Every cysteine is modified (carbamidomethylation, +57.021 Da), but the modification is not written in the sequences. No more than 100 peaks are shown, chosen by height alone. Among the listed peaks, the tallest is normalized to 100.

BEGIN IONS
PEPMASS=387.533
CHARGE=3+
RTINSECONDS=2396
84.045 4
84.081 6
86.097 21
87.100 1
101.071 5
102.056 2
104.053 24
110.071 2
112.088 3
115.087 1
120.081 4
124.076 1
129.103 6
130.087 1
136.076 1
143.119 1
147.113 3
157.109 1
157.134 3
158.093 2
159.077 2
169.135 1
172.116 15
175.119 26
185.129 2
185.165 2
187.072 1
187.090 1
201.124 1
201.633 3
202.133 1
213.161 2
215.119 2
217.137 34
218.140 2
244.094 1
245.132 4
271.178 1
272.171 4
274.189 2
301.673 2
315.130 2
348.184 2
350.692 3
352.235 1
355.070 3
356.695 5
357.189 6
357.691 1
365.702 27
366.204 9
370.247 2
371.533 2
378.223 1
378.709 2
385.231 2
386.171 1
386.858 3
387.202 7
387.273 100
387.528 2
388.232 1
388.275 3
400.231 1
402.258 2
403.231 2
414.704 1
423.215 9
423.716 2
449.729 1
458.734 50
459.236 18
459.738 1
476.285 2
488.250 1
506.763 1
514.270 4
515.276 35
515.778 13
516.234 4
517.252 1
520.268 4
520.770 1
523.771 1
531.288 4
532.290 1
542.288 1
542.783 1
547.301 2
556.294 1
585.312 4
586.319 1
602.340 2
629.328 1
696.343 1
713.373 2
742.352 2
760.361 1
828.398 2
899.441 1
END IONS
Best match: MLADQAEARR (prob. 0.99)
Mods: none; Formula: C46H81N17O16S; Calculated monoisotopic mass: 1159.5768 Da; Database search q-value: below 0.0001; Measured neutral mass: 1159.577 Da; Order not fixed by the main ion series: A6-E7, A8-R9
Fragment matches: 84.05 [immonium E-H2O], 86.10 [immonium L/I], 87.10 [immonium L/I+i], 101.07 [immonium Q], 102.06 [immonium E], 104.05 [immonium M], 112.09 [immonium R-NH3], 157.11 [y(1)-H2O], 157.13 [internal LA-CO], 158.09 [y(1)-NH3], 159.08 [internal AD-CO], 175.12 [y(1)], 185.13 [internal LA], 187.07 [internal AD], 201.63 [y(3)²⁺], 202.13 [y(3)²⁺+i], 217.14 [a(2)], 218.14 [a(2)+i], 244.09 [internal DQ], 245.13 [b(2)], 301.67 [y(5)²⁺], 315.13 [internal ADQ], 356.70 [y(6)-H2O²⁺], 357.19 [y(6)-NH3²⁺], 357.69 [y(6)-NH3²⁺+i], 365.70 [y(6)²⁺], 366.20 [y(6)²⁺+i], 385.23 [y(3)-NH3], 386.17 [internal ADQA], 402.26 [y(3)], 414.70 [y(7)-NH3²⁺], 423.22 [y(7)²⁺], 423.72 [y(7)²⁺+i], 449.73 [y(8)-H2O²⁺], 458.73 [y(8)²⁺], 459.24 [y(8)²⁺+i], 459.74 [y(8)²⁺+2i], 506.76 [y(9)-NH3²⁺], 514.27 [y(4)-NH3], 515.28 [y(9)²⁺], 515.78 [y(9)²⁺+i], 585.31 [y(5)-NH3], 586.32 [y(5)-NH3+i], 602.34 [y(5)], 713.37 [y(6)-NH3], 828.40 [y(7)-NH3], 899.44 [y(8)-NH3]

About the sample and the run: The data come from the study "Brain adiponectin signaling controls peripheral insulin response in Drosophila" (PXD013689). The origin of the sample is Drosophila melanogaster. Sample conditions: material: whole larvae lysate; extract: anti-Myc immunoprecipitation. Proteins were digested with trypsin. Recorded on Q Exactive.